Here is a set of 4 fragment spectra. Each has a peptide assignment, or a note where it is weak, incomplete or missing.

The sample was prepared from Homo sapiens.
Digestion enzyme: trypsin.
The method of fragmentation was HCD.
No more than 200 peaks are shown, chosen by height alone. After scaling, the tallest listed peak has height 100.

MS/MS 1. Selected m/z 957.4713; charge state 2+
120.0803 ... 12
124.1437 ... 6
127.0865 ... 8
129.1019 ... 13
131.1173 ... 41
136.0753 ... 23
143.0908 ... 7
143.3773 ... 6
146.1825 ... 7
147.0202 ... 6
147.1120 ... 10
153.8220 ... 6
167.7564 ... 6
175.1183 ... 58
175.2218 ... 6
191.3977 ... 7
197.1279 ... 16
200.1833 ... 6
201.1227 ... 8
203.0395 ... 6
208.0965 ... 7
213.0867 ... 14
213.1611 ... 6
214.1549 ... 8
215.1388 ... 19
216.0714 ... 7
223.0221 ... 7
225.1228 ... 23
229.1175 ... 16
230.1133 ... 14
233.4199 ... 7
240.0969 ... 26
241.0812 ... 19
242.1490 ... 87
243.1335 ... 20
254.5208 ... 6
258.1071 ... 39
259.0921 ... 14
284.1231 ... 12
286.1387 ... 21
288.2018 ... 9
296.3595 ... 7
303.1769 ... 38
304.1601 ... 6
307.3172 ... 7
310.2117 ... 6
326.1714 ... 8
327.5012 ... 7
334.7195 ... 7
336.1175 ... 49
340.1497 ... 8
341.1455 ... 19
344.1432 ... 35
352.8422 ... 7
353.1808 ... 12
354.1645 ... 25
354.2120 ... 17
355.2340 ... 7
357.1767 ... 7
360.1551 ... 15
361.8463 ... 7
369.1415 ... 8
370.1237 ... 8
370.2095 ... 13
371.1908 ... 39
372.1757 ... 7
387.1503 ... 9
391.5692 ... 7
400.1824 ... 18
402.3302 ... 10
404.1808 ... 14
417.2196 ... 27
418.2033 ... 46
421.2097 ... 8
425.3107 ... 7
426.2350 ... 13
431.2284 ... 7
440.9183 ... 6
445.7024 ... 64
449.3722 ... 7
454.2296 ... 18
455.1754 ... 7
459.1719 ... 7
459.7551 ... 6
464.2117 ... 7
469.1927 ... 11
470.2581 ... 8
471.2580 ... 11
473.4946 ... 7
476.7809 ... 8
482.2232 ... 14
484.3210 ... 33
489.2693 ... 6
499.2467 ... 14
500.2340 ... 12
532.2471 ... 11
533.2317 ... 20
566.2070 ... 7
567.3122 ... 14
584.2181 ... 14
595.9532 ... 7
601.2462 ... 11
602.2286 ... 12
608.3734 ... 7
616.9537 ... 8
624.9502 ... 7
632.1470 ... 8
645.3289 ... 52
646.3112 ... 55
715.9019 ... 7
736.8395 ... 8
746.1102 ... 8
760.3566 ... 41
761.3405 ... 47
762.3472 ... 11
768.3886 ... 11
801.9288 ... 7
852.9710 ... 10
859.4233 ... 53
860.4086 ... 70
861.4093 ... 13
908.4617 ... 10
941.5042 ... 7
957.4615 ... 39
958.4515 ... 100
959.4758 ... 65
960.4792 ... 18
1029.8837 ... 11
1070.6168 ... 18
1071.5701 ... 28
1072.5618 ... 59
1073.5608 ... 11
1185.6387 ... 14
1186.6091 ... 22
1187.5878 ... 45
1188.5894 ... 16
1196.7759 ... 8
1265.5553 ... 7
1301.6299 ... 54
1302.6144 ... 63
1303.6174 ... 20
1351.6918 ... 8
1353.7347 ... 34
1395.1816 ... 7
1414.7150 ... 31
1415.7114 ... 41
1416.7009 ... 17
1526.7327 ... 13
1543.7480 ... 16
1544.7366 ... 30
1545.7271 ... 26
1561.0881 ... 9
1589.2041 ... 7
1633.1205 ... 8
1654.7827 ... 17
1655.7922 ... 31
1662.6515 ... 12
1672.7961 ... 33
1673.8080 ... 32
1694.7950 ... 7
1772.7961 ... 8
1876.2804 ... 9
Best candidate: LQQELDDLVVDLDN[Deamidated]QR, strong
Elemental formula: C80H132N22O32
Protein's organism: Homo sapiens
Assignments: 175.1183 is y1 | 214.1549 is a2 | 225.1228 is b2-NH3 | 242.1490 is b2 | 303.1769 is y2 | 344.1432 is internal LDD | 353.1808 is b3-NH3 | 370.2095 is b3 | 371.1908 is internal QEL | 418.2033 is y3 | 459.1719 is internal DLDN[Deamidated] | 471.2580 is a4 | 482.2232 is b4-NH3 | 499.2467 is b4 | 533.2317 is y4 | 646.3112 is y5 | 761.3405 is y6 | 762.3472 is y6 13C | 860.4086 is y7 | 861.4093 is y7 13C | 959.4758 is y8 | 960.4792 is y8 13C | 1072.5618 is y9 | 1073.5608 is y9 13C | 1187.5878 is y10 | 1188.5894 is y10 13C | 1302.6144 is y11 | 1303.6174 is y11 13C | 1526.7327 is y13-H2O | 1544.7366 is y13 | 1545.7271 is y13 13C | 1654.7827 is y14-H2O | 1655.7922 is y14-H2O 13C | 1672.7961 is y14 | 1673.8080 is y14 13C

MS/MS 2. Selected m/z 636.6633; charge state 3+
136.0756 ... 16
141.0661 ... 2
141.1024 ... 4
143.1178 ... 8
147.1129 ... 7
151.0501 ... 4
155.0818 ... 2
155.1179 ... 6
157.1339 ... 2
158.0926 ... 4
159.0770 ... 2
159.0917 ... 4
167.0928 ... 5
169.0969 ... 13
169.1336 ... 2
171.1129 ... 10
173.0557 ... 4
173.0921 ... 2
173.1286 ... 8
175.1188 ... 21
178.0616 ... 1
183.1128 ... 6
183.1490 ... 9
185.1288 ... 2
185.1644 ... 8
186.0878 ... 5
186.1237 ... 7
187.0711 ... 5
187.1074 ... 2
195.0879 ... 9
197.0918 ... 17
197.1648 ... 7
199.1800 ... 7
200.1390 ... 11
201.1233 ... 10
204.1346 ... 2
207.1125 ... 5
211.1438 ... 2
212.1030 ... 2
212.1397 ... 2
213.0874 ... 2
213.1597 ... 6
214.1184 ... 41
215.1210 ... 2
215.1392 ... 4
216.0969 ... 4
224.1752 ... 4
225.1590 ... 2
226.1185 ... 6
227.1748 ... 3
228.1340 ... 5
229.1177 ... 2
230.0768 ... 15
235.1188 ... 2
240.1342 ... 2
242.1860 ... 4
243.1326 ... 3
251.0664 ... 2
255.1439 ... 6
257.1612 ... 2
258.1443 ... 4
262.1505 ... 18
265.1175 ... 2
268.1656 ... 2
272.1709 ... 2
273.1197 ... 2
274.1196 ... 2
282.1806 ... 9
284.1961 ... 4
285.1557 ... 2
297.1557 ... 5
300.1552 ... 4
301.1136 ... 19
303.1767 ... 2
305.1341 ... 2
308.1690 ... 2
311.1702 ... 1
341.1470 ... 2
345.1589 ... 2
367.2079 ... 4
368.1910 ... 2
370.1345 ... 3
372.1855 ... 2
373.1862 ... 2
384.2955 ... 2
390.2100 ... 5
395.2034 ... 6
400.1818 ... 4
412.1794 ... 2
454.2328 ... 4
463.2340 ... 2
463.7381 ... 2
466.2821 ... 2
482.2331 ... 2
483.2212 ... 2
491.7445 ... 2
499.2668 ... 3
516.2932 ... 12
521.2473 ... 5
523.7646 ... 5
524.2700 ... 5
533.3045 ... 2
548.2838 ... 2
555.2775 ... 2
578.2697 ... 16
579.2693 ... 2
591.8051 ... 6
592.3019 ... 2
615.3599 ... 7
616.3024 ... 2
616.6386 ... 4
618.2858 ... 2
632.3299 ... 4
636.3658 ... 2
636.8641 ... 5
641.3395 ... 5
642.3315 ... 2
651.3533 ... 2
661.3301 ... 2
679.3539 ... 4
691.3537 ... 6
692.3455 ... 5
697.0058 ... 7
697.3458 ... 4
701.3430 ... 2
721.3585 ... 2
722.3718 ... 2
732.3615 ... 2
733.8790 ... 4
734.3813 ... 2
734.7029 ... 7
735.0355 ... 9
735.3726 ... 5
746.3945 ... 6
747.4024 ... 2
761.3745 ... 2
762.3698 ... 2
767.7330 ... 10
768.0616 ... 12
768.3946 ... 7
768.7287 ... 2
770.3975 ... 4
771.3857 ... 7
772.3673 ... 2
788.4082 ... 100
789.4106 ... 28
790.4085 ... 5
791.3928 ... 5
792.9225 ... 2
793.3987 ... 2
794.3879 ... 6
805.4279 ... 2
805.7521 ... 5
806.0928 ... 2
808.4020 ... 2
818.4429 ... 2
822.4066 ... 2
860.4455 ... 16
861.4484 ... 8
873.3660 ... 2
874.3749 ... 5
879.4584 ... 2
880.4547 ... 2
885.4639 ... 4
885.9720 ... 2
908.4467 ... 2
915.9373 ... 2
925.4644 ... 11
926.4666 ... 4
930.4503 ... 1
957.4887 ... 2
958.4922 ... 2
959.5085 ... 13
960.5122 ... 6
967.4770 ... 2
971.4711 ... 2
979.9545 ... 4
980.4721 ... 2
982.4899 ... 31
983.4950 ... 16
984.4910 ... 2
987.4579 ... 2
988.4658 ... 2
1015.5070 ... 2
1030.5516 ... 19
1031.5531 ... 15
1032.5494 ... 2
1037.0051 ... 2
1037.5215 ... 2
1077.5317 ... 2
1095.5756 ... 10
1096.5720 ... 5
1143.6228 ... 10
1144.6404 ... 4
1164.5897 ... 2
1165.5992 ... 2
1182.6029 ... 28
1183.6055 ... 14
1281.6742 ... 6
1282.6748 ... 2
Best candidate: VNIN[Deamidated]GGAVSLGHPIGMSGAR, very strong
Elemental formula: C80H134N26O26S
Protein's organism: Homo sapiens
Assignments: 143.1178 is internal AV-CO | 158.0926 is y1-NH3 | 167.0928 is internal GH-CO | 169.0969 is internal VS-H2O | 171.1129 is internal AV | 173.0557 is internal N[Deamidated]G | 173.1286 is internal SL-CO | 175.1188 is y1 | 183.1128 is internal SL-H2O | 183.1490 is internal PI-CO | 186.0878 is internal GGA | 186.1237 is a2 | 187.1074 is internal VS | 195.0879 is internal GH | 197.0918 is b2-NH3 | 200.1390 is internal NI-CO | 201.1233 is internal SL | 211.1438 is internal PI | 214.1184 is b2 | 215.1210 is b2 13C | 216.0969 is internal SGA | 228.1340 is internal NI | 229.1177 is internal IN[Deamidated] | 230.0768 is internal N[Deamidated]GG | 235.1188 is internal HP | 240.1342 is internal AVS-H2O | 258.1443 is internal AVS | 268.1656 is internal PIG | 285.1557 is internal GGAV | 301.1136 is internal N[Deamidated]GGA | 303.1767 is y3 | 308.1690 is internal LGH | 390.2100 is y4 | 395.2034 is internal SLGH | 400.1818 is internal NIN[Deamidated]G | 454.2328 is y9-H2O^2 | 463.2340 is y9^2 | 463.7381 is y9^2 13C | 491.7445 is y10^2 | 521.2473 is y5 | 548.2838 is y11^2 | 578.2697 is y6 | 579.2693 is y6 13C | 591.8051 is y12^2 | 592.3019 is y12^2 13C | 632.3299 is y13-H2O^2 | 641.3395 is y13^2 | 691.3537 is y7 | 733.8790 is y16^2 | 734.3813 is y16^2 13C | 770.3975 is y8-H2O | 771.3857 is y8-NH3 | 788.4082 is y8 | 789.4106 is y8 13C | 790.4085 is y8 13C2 | 791.3928 is y17^2 | 908.4467 is y9-NH3 | 925.4644 is y9 | 926.4666 is y9 13C | 982.4899 is y10 | 983.4950 is y10 13C | 984.4910 is y10 13C2 | 1095.5756 is y11 | 1096.5720 is y11 13C | 1164.5897 is y12-H2O | 1165.5992 is y12-H2O 13C | 1182.6029 is y12 | 1183.6055 is y12 13C | 1281.6742 is y13 | 1282.6748 is y13 13C

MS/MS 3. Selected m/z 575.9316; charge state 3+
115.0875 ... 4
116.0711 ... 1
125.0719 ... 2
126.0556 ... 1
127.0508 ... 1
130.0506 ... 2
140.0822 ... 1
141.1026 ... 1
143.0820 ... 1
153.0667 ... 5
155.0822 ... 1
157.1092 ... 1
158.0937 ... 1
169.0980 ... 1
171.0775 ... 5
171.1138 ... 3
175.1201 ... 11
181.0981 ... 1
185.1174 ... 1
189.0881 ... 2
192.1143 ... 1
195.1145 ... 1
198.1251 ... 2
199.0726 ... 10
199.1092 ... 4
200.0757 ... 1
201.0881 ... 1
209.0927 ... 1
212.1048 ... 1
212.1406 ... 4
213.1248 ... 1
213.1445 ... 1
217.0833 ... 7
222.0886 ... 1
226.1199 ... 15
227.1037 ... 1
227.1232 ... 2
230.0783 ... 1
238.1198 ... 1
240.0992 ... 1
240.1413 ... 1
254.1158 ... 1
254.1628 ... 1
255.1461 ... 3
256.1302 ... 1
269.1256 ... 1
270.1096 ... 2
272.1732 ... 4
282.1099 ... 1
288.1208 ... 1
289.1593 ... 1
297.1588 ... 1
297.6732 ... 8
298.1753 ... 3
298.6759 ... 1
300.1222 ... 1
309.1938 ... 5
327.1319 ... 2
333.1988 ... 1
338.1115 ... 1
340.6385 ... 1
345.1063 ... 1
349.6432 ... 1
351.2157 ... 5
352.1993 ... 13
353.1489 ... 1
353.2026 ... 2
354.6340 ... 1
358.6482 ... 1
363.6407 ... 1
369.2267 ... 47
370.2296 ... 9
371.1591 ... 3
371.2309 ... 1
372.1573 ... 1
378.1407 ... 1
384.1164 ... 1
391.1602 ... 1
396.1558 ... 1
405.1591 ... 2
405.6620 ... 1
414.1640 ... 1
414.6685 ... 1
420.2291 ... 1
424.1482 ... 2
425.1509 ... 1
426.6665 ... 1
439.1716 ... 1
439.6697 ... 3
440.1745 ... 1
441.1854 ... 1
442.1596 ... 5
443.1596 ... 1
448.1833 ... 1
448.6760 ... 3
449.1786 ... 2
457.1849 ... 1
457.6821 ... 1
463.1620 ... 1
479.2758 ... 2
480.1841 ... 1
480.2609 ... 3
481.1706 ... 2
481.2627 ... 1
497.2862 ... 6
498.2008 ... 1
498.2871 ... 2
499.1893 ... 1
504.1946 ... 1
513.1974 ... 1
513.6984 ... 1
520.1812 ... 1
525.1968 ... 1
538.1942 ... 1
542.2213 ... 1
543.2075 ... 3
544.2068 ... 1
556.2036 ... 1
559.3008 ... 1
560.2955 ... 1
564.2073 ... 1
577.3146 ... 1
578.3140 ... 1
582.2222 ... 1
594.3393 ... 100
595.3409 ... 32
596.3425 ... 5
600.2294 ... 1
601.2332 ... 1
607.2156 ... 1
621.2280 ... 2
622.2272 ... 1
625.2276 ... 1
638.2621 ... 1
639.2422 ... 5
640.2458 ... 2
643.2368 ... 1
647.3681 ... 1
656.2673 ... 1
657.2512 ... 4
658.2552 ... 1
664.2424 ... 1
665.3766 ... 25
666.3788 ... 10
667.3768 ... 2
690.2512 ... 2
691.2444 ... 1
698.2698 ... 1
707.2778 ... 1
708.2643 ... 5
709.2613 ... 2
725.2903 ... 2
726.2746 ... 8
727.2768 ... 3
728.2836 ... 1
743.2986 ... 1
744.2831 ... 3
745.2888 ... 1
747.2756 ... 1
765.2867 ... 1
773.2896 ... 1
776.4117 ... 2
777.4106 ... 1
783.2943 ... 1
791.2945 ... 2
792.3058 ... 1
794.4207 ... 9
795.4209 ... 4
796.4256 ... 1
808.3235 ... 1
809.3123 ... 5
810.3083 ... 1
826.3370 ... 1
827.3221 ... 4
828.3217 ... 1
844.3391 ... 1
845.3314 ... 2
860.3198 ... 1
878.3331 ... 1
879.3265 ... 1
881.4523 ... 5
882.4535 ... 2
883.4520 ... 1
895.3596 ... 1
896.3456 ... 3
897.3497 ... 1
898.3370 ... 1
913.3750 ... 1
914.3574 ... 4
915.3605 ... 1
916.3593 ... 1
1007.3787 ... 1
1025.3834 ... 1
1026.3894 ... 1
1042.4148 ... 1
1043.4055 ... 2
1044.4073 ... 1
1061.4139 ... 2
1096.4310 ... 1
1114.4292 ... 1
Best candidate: TPGN[Deamidated]GDGGSTSEAPQPPR, very strong
Elemental formula: C69H108N22O30
Protein's organism: Homo sapiens
Assignments: 141.1026 is internal AP-CO | 155.0822 is internal PG | 157.1092 is y1-H2O | 158.0937 is y1-NH3 | 169.0980 is internal AP | 171.0775 is internal ST-H2O | 171.1138 is a2 | 175.1201 is y1 | 181.0981 is b2-H2O | 185.1174 is y3^2 | 189.0881 is internal ST | 195.1145 is internal PP | 198.1251 is internal PQ-CO | 199.0726 is internal SE-H2O | 199.1092 is b2 | 200.0757 is internal SE-H2O 13C | 201.0881 is internal EA | 217.0833 is internal SE | 226.1199 is internal PQ | 227.1232 is internal PQ 13C | 230.0783 is internal GN[Deamidated]G | 238.1198 is b3-H2O | 254.1628 is y2-H2O | 255.1461 is y2-NH3 | 256.1302 is b3 | 270.1096 is internal PGN[Deamidated] | 272.1732 is y2 | 288.1208 is internal SEA | 289.1593 is y5-NH3^2 | 297.1588 is internal APQ | 297.6732 is y5^2 | 298.1753 is y5^2 13C | 298.6759 is y5^2 13C2 | 327.1319 is internal PGN[Deamidated]G | 345.1063 is internal GN[Deamidated]GD | 351.2157 is y3-H2O | 352.1993 is y3-NH3 | 353.1489 is b4-H2O | 353.2026 is y3-NH3 13C | 369.2267 is y3 | 370.2296 is y3 13C | 371.1591 is b4 | 371.2309 is y3 13C2 | 420.2291 is internal PQPP | 442.1596 is internal PGN[Deamidated]GD | 443.1596 is internal PGN[Deamidated]GD 13C | 479.2758 is y4-H2O | 480.2609 is y4-NH3 | 481.2627 is y4-NH3 13C | 497.2862 is y4 | 498.2871 is y4 13C | 525.1968 is b6-H2O | 543.2075 is b6 | 544.2068 is b6 13C | 582.2222 is b7-H2O | 594.3393 is y5 | 595.3409 is y5 13C | 596.3425 is y5 13C2 | 600.2294 is b7 | 601.2332 is b7 13C | 639.2422 is b8-H2O | 640.2458 is b8-H2O 13C | 657.2512 is b8 | 658.2552 is b8 13C | 665.3766 is y6 | 666.3788 is y6 13C | 667.3768 is y6 13C2 | 726.2746 is b9-H2O | 727.2768 is b9-H2O 13C | 728.2836 is b9-H2O 13C2 | 744.2831 is b9 | 745.2888 is b9 13C | 776.4117 is y7-H2O | 777.4106 is y7-H2O 13C | 794.4207 is y7 | 795.4209 is y7 13C | 796.4256 is y7 13C2 | 827.3221 is b10-H2O | 828.3217 is b10-H2O 13C | 845.3314 is b10 | 881.4523 is y8 | 882.4535 is y8 13C | 883.4520 is y8 13C2 | 914.3574 is b11-H2O | 915.3605 is b11-H2O 13C | 916.3593 is b11-H2O 13C2 | 1043.4055 is b12-H2O | 1044.4073 is b12-H2O 13C | 1061.4139 is b12 | 1114.4292 is b13-H2O

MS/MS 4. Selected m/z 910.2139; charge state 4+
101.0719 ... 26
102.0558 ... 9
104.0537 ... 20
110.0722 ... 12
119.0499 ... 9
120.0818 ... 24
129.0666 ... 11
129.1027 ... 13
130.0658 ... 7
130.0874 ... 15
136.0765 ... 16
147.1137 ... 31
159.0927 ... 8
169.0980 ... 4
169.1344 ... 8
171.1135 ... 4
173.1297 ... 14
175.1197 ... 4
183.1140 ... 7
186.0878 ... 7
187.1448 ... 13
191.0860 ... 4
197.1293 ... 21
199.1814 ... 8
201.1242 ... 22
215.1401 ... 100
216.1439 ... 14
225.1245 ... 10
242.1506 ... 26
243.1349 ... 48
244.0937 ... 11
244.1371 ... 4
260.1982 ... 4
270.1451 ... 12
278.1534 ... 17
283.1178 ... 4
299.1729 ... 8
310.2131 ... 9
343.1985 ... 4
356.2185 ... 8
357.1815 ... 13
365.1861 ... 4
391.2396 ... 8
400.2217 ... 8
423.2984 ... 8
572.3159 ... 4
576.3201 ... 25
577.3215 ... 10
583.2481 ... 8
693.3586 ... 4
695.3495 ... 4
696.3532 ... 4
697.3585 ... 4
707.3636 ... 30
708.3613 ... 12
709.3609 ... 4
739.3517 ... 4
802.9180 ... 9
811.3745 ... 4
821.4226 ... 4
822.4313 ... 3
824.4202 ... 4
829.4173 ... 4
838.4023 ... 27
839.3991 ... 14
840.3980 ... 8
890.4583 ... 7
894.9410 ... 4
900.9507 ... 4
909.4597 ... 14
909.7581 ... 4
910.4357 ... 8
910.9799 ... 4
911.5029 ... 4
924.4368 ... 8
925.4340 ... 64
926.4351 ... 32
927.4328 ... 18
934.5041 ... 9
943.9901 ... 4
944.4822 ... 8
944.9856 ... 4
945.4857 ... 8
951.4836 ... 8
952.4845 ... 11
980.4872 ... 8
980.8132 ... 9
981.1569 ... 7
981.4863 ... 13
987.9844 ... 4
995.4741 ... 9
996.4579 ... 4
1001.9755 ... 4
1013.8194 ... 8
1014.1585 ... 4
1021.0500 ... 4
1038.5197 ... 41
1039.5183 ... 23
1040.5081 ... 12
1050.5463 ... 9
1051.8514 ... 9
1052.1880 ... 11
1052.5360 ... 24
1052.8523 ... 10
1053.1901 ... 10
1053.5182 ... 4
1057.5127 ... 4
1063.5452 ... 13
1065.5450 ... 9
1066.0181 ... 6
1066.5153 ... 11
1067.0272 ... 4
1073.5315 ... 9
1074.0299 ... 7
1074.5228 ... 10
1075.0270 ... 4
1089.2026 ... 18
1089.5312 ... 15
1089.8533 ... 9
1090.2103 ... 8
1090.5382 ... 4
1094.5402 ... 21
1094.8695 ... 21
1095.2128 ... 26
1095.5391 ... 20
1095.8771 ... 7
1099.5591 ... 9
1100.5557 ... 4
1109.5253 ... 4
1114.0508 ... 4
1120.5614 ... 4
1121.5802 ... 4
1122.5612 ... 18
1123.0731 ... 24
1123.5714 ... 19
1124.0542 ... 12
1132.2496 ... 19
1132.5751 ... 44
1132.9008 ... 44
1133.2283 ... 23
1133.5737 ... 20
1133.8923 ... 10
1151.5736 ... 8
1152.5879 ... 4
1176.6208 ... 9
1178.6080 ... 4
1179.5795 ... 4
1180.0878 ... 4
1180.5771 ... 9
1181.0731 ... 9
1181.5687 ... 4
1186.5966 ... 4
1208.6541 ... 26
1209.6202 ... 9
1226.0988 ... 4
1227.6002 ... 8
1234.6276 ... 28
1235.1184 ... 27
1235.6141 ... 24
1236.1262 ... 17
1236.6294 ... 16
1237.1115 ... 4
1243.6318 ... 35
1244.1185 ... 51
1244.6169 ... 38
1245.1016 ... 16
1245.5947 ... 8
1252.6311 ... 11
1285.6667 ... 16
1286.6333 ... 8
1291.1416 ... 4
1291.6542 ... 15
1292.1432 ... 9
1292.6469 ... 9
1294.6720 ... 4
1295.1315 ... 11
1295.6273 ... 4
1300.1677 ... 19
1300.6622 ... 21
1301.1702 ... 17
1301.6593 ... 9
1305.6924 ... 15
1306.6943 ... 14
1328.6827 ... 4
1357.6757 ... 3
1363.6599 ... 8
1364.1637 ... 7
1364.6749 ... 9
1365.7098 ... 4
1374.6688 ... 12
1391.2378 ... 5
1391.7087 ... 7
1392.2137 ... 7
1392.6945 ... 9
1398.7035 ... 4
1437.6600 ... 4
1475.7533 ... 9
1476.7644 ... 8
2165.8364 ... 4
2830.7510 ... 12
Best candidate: EIIQDVTLHDLDVANARPQGGQDILSMMGQLMK at M+1, very weak or EIIQ[Deamidated]DVTLHDLDVANARPQGGQDILSMMGQLMK, very weak or EIIQDVTLHDLDVAN[Deamidated]ARPQGGQDILSMMGQLMK, very weak or EIIQDVTLHDLDVANARPQ[Deamidated]GGQDILSMMGQLMK, very weak
Protein's organism: Homo sapiens
Assignments (best match): 101.0719 is imm. Q | 102.0558 is a1 | 104.0537 is imm. M | 110.0722 is imm. H | 129.1027 is y1-H2O | 130.0874 is y1-NH3 | 147.1137 is y1 | 171.1135 is internal VA | 173.1297 is internal VT-CO | 183.1140 is internal VT-H2O | 186.0878 is internal AN | 201.1242 is internal VT | 215.1401 is a2 | 216.1439 is a2 13C | 225.1245 is b2-H2O | 242.1506 is internal IQ | 243.1349 is b2 | 244.0937 is internal QD | 244.1371 is b2 13C | 278.1534 is y2 | 299.1729 is internal GQL | 356.2185 is b3 | 391.2396 is y3 | 576.3201 is y5 | 577.3215 is y5 13C | 583.2481 is internal PQGGQD | 707.3636 is y6 | 708.3613 is y6 13C | 709.3609 is y6 13C2 | 829.4173 is b23^3 | 838.4023 is y7 | 839.3991 is y7 13C | 840.3980 is y7 13C2 | 925.4340 is y8 | 926.4351 is y8 13C | 927.4328 is y8 13C2 | 943.9901 is b17-NH3^2 | 945.4857 is y17^2 | 952.4845 is b17^2 | 980.4872 is y27^3 | 980.8132 is y27^3 13C | 1038.5197 is y9 | 1039.5183 is y9 13C | 1051.8514 is y29^3 | 1052.1880 is y29^3 13C | 1073.5315 is y20^2 | 1074.0299 is y20^2 13C | 1074.5228 is y20^2 13C2 | 1075.0270 is y20^2 13C3 | 1094.5402 is y30^3 | 1094.8695 is y30^3 13C | 1095.2128 is y30^3 13C2 | 1095.5391 is y30^3 13C3 | 1114.0508 is y21-H2O^2 | 1120.5614 is b31^3 | 1132.2496 is y31^3 | 1132.5751 is y31^3 13C | 1132.9008 is y31^3 13C2 | 1133.2283 is y31^3 13C3 | 1180.5771 is y22^2 | 1181.0731 is y22^2 13C | 1181.5687 is y22^2 13C2 | 1234.6276 is b23-H2O^2 | 1235.1184 is b23-H2O^2 13C | 1235.6141 is b23-H2O^2 13C2 | 1236.1262 is b23-H2O^2 13C3 | 1237.1115 is y23^2 | 1243.6318 is b23^2 | 1291.1416 is b24-H2O^2 | 1291.6542 is b24-NH3^2 | 1300.1677 is b24^2 | 1300.6622 is b24^2 13C | 1301.1702 is b24^2 13C2 | 1374.6688 is b12-H2O | 1391.2378 is b26-H2O^2 | 1391.7087 is b26-NH3^2 | 1392.2137 is b26-NH3^2 13C | 1392.6945 is b12